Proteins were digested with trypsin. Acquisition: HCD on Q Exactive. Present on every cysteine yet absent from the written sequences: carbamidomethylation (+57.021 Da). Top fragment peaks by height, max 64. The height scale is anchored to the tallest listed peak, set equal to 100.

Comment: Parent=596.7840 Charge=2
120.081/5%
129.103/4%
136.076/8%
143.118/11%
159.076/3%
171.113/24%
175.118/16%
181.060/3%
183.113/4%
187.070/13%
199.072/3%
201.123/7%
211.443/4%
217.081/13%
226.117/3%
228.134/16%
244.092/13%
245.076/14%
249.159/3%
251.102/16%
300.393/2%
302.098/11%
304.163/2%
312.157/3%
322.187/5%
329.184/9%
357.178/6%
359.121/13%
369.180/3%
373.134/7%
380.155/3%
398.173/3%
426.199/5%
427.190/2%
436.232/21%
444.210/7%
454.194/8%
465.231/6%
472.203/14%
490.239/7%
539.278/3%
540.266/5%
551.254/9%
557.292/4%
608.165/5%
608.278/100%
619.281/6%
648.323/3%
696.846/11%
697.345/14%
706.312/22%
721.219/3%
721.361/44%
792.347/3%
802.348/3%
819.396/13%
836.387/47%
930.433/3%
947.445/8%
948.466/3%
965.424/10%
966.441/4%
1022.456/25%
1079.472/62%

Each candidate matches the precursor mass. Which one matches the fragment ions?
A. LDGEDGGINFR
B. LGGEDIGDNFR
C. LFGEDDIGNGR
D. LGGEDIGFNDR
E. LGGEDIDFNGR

Candidate B: LGGEDIGDNFR. Matched ions (b and y): 4 for A, 14 for B, 2 for C, 12 for D and 11 for E.

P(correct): 99%
Matched peaks:
y1 +R: 175.118
y2 +F: 322.187
y3 +N: 436.232
y4 +D: 551.254
y5 +G: 608.278
y6 +I: 721.361
y7 +D: 836.387
y8 +E: 965.424
y9 +G: 1022.456
y10 +G: 1079.472
b2 +LG: 171.113
b3 +G: 228.134
b4 +E: 357.178
b5 +D: 472.203
b5-H2O: 454.194
a2: 143.118
a4: 329.184
a5: 444.210
internal GE-CO: 159.076
internal GE: 187.070
internal ED-CO: 217.081
internal GGE: 244.092
internal ED: 245.076
internal GED: 302.098
internal GGED: 359.121
imm F: 120.081